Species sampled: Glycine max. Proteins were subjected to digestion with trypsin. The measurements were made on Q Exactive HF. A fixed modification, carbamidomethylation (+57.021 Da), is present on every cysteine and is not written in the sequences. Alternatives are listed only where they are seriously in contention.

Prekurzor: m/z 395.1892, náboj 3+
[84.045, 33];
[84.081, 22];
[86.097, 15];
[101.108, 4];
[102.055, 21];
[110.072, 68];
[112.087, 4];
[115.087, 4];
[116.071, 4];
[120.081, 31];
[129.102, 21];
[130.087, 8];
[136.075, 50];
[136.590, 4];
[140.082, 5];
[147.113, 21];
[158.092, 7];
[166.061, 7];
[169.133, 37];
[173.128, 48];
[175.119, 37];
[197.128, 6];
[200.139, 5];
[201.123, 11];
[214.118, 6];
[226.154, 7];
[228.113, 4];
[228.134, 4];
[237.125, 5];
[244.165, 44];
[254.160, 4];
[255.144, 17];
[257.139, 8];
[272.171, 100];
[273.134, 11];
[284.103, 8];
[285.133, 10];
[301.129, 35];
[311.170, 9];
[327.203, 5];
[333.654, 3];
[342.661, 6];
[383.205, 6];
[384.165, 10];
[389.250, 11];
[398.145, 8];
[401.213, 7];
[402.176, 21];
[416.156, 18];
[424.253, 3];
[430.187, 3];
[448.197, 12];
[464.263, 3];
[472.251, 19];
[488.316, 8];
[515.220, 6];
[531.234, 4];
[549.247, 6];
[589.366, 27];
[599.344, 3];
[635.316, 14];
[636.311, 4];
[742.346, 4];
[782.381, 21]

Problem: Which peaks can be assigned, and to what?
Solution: 175.119: y(1) | 272.171: y(2) | 136.590: y(2)(2+) | 401.213: y(3) | 472.251: y(4) | 635.316: y(5) | 782.381: y(6) | 402.176: b(3) | 549.247: b(4) | 158.092: y(1)-NH3 | 254.160: y(2)-H2O | 255.144: y(2)-NH3 | 383.205: y(3)-H2O | 228.113: y(4)-NH3(2+) | 384.165: b(3)-H2O | 531.234: b(4)-H2O | 237.125: a(2) | 257.139: internal-HF-CO | 273.134: internal-YH-CO | 285.133: internal-HF | 301.129: internal-YH | 448.197: internal-YHF | 84.045: imm. E-H2O | 102.055: imm. E | 110.072: imm. H | 112.087: imm. R-NH3 | 120.081: imm. F | 136.075: imm. Y

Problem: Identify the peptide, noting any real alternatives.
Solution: TYHFYAEPR
Probability correct: 99%

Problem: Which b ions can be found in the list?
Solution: b3 and b4.